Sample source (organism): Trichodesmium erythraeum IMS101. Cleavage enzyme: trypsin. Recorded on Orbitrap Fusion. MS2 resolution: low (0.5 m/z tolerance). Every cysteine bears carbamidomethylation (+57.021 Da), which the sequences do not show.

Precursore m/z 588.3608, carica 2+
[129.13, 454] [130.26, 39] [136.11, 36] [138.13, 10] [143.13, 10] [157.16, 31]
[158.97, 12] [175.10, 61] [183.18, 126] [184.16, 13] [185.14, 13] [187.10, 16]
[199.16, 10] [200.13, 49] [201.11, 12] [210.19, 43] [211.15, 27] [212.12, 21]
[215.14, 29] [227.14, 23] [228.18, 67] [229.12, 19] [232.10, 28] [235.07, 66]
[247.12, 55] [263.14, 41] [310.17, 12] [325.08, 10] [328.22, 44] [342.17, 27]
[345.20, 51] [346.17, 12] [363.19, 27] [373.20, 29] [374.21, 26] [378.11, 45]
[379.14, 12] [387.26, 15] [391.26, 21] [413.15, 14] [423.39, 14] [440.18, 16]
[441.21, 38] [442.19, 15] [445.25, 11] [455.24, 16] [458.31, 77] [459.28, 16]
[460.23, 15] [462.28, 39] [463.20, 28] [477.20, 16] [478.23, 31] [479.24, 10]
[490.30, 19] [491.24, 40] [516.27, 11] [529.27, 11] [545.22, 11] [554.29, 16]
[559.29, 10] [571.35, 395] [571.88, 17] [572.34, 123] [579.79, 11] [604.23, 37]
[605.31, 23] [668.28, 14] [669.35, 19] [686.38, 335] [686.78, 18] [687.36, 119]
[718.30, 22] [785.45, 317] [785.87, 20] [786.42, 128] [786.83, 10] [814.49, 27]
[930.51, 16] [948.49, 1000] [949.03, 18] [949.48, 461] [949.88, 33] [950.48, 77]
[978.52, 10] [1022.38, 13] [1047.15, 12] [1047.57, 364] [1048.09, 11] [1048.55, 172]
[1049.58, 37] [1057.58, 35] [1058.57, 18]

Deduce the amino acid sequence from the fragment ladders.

Precursor (2+) at m/z 588.3608: neutral mass 1174.707 Da.

We read the y series from the C-terminus, starting from water plus a proton (19.018):
y1 175.10: +156.08 = R
y2 232.10: +57.00 = G
y3 345.20: +113.10 = L/I
y4 458.31: +113.11 = L/I
y5 571.35: +113.04 = L/I
y6 686.38: +115.03 = D
y7 785.45: +99.07 = V
y8 948.49: +163.04 = Y
y9 1047.57: +99.08 = V
Remainder from the last y ion to MH+: 128.14 = K/Q

From the N-terminus, the b series, with one proton (1.007) as its origin:
b2 228.18: +227.17 = possibly A + R, or K/Q + V, or L/I + N
b3 391.26: +163.08 = Y
b5 605.31: +214.05 = possibly D + V, or L/I + T
b6 718.30: +112.99 = L/I

The matched sequence, KVYVDILLGR, has a theoretical mass of 1174.707 Da. The masses do not tell L from I or K from Q, so that choice is not read from the ladders.

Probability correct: 99%
Ion assignments: 136.11 (Imm-Y), 157.16 (y(1)-18), 175.10 (y(1)), 200.13 (a(2)), 210.19 (b(2)-18), 215.14 (y(2)-17), 228.18 (b(2)), 232.10 (y(2)), 328.22 (y(3)-17), 345.20 (y(3)), 363.19 (a(3)), 373.20 (b(3)-18), 391.26 (b(3)), 441.21 (y(4)-17), 442.19 (y(4)-17+i), 458.31 (y(4)), 459.28 (y(4)+i), 462.28 (a(4)), 571.35 (y(5)), 605.31 (b(5)), 686.38 (y(6)), 718.30 (b(6)), 785.45 (y(7)), 814.49 (b(7)-17), 948.49 (y(8)), 1047.57 (y(9))